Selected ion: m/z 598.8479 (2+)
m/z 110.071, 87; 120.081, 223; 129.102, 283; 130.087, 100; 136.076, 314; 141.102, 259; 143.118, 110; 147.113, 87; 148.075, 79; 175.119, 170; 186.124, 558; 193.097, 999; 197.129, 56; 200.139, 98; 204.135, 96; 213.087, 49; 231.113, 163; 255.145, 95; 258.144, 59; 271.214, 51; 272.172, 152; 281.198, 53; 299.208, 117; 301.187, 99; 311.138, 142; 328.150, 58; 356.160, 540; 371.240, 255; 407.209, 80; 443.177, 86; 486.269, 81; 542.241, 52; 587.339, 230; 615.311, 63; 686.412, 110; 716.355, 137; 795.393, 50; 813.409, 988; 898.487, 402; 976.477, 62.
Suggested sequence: K[+57.0215]LPDVPETLK
Confidence in the match: 0.45
Also possible: [+57.0215]-KLPDVPETLK (confidence 0.45)
Protein's organism: Equus caballus
Peak labels for the first candidate:
m/z 110.071, 87 unassigned; 120.081, 223 unassigned; 129.102, 283 y1-H2O; 130.087, 100 y1-NH3; 136.076, 314 unassigned; 141.102, 259 unassigned; 143.118, 110 unassigned; 147.113, 87 y1; 148.075, 79 unassigned; 175.119, 170 unassigned; 186.124, 558 unassigned; 193.097, 999 unassigned; 197.129, 56 unassigned; 200.139, 98 unassigned; 204.135, 96 unassigned; 213.087, 49 unassigned; 231.113, 163 unassigned; 255.145, 95 unassigned; 258.144, 59 unassigned; 271.214, 51 a2; 272.172, 152 unassigned; 281.198, 53 b2-H2O; 299.208, 117 b2; 301.187, 99 unassigned; 311.138, 142 unassigned; 328.150, 58 unassigned; 356.160, 540 unassigned; 371.240, 255 unassigned; 407.209, 80 unassigned; 443.177, 86 unassigned; 486.269, 81 unassigned; 542.241, 52 unassigned; 587.339, 230 y5; 615.311, 63 unassigned; 686.412, 110 y6; 716.355, 137 unassigned; 795.393, 50 unassigned; 813.409, 988 unassigned; 898.487, 402 y8; 976.477, 62 unassigned.

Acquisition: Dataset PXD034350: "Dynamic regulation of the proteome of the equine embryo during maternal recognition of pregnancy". Derived from Equus caballus. Recorded for this sample: material: embryo (conceptus). The protease here was trypsin. Mass spectrometer Q Exactive HF, fragmentation HCD.